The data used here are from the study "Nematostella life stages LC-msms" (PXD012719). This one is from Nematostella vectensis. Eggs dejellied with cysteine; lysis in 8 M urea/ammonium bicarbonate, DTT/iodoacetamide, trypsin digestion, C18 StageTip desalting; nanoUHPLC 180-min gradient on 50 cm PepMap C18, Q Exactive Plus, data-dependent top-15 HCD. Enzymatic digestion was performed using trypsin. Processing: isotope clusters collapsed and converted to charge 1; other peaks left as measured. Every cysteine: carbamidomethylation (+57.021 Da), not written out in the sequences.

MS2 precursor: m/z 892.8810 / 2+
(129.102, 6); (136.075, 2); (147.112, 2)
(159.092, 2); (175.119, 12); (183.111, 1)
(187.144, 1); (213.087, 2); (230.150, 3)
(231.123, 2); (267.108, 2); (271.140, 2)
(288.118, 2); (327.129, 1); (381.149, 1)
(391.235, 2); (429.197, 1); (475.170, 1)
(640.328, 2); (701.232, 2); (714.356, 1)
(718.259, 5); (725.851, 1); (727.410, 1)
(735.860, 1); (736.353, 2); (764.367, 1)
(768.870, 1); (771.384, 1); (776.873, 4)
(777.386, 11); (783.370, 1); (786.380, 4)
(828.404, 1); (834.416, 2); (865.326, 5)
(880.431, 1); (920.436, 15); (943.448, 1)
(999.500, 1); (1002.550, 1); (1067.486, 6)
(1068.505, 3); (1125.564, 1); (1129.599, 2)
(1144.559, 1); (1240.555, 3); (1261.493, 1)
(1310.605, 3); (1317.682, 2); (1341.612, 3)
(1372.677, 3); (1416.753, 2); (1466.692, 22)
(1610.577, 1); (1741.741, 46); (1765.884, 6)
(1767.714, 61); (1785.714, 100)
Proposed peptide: (+43.01)-CDRNEFPGNQWYR
P(correct): 0.80
Neutral mass: 1783.747 Da
Ions assigned: immonium Y 136.075; immonium W 159.092; y1 175.119; b3 475.170; b5-NH3 701.232; b5 718.259; b6 865.326; y7 920.436; b10 1261.493; y10 1310.605; y11 1466.692